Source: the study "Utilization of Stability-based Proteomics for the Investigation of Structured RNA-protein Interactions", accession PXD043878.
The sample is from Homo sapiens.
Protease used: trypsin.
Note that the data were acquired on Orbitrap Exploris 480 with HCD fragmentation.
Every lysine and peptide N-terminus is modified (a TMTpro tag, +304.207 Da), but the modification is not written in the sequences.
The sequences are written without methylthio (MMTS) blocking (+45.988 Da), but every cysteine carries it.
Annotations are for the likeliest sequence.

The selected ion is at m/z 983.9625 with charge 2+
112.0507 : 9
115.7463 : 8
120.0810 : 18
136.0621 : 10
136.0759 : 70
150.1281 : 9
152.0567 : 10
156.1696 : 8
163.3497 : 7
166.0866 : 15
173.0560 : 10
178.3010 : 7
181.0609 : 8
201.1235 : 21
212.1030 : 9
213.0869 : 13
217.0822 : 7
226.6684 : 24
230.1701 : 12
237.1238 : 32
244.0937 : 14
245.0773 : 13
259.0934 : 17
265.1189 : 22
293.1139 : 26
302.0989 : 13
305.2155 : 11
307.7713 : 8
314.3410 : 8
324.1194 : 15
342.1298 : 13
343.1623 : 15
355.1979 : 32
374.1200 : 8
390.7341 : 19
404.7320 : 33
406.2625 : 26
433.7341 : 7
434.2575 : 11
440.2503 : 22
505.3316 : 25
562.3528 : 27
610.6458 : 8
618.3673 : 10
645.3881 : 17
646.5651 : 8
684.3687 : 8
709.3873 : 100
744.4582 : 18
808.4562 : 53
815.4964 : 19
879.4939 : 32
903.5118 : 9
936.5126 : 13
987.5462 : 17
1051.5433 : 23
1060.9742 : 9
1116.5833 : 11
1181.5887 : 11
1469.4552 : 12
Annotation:
  166.0866 y1
  406.2625 b1
  505.3316 b2
  562.3528 b3
  709.3873 b4
  808.4562 b5
  879.4939 b6
  936.5126 b7
  1051.5433 b8
  645.3881 b4-CH4SO
  744.4582 b5-CH4SO
  815.4964 b6-CH4SO
  987.5462 b8-CH4SO
  1116.5833 b9-CH4SO
  244.0937 internal-AGD
  302.0989 internal-GDE
  343.1623 internal-VAGD
  374.1200 internal-DEE
  120.0810 imm(F)
  136.0759 imm(Y)
  305.2155 intact tag
Peptide matches:
1) TVGM[Oxidation]VAGDEETYEVF, probability 99%
PTMs: oxidation on M4; Formula: C80[13C]7H132N16[15N]2O31S; Precursor error: -5.0 ppm; Cleavages seen: 9 of 14; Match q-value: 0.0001; Protein match: Creatine kinase U-type, mitochondrial (CKMT1A, P12532); Protein's organism: Homo sapiens; Specificity: one end was not made by the enzyme; Stretches of unproven order: E9-V14